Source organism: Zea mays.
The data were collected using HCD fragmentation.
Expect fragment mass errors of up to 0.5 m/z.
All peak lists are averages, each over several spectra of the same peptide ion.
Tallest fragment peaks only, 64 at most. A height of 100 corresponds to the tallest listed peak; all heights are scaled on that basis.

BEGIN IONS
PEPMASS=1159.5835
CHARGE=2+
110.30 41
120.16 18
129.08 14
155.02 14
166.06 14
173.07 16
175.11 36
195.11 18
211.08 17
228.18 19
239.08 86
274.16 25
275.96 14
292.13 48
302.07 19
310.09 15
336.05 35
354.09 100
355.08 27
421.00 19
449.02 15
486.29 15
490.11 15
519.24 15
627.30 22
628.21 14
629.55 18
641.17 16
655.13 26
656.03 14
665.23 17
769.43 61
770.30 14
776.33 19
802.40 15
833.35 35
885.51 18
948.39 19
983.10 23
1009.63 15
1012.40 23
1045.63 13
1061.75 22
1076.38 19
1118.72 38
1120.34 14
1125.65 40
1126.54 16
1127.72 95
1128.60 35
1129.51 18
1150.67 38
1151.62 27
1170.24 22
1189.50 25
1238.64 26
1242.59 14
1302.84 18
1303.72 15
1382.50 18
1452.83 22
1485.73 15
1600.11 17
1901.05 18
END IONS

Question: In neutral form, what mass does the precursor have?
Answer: (m/z − 1.00728) × 2 = 2317.152 Da.

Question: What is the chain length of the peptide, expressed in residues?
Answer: 21 residues in total.

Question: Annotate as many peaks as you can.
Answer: 175.11 (y1 +R) | 274.16 (y2 +V) | 776.33 (y7) | 833.35 (y8 +G) | 948.39 (y9 +D) | 1076.38 (y10 +Q) | 1189.50 (y11 +L) | 1302.84 (y12 +L) | 983.10 (y18 2+) | 239.08 (b2 +HT) | 354.09 (b3 +D) | 655.13 (b6 +PGF) | 802.40 (b7 +F) | 1242.59 (b11) | 1485.73 (b13 +QD) | 336.05 (b3-H2O) | 490.11 (b5-H2O) | 211.08 (a2) | 627.30 (a6) | 1150.67 (precursor-H2O 2+) | 120.16 (imm F) | 355.08 (b3 isotope) | 656.03 (b6 isotope) | 1303.72 (y12 isotope)

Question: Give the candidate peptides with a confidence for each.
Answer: HTDPGFFTILLQDGM[Oxidation]GGLQVR
Chance of being right: 0.99

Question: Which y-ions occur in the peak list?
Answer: y1, y2, y7, y8, y9, y10, y11, y12 and y18.

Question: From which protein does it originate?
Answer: DIBOA-glucoside dioxygenase BX6 (BX6, Q84TC2), residues 243 to 263.

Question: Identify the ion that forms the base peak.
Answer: The peak at m/z 354.09 is the ion b3, which here means the first 3 residues (HTD), charge 1+.